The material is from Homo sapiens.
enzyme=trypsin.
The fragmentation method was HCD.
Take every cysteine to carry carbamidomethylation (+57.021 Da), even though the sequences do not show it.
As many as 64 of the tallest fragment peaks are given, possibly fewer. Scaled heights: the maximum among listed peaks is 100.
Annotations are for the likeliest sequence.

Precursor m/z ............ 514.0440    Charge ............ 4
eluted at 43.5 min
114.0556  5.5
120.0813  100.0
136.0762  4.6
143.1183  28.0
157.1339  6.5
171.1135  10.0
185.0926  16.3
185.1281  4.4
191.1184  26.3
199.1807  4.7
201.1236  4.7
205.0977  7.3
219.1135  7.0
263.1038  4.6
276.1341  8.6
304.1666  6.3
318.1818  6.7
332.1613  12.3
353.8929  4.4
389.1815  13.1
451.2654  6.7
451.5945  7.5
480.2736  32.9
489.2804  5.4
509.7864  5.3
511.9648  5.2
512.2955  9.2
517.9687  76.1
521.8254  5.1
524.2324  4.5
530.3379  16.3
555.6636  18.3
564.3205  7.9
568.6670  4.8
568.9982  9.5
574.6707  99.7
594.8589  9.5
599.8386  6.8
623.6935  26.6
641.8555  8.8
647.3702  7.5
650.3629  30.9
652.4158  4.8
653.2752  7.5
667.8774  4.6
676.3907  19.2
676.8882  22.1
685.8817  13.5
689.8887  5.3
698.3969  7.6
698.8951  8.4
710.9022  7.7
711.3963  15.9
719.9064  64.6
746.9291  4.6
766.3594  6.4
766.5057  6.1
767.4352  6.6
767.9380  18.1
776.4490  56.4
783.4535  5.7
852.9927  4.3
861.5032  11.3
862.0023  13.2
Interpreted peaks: 766.5057: y6; 530.3379: y8^2+; 353.8929: y8^3+; 594.8589: y9^2+; 676.3907: y10^2+; 451.2654: y10^3+; 719.9064: y11^2+; 480.2736: y11^3+; 776.4490: y12^2+; 517.9687: y12^3+; 555.6636: y13^3+; 861.5032: y14^2+; 574.6707: y14^3+; 623.6935: y15^3+; 647.3702: y16^3+; 114.0556: b1; 185.0926: b2; 332.1613: b3; 389.1815: b4; 521.8254: y8-NH3^2+; 667.8774: y10-NH3^2+; 710.9022: y11-H2O^2+; 711.3963: y11-NH3^2+; 767.9380: y12-NH3^2+; 852.9927: y14-NH3^2+; 304.1666: a3; 509.7864: precursor-NH3^4+; 143.1183: internal-GI-CO; 171.1135: internal-GI; 191.1184: internal-AF-CO; 201.1236: internal-LS; 205.0977: internal-FG; 219.1135: internal-AF; 276.1341: internal-AFG; 318.1818: internal-FGI; 120.0813: imm F; 136.0762: imm Y; 676.8882: y10^2+ M+1; 862.0023: y14^2+ M+1
Likeliest peptide: [+42.0106]-AAFGILSYEHRPLKRPR
How sure: very strong
Alternative assignments: none found
Monoisotopic mass: 2052.1381 Da; Mass error: +4.3 ppm; Intensity explained: 81%; Cleavages seen: 10 of 16; Source protein: Mediator of RNA polymerase II transcription subunit 12 (MED12, Q93074); Location: 2-18; Taxon: Homo sapiens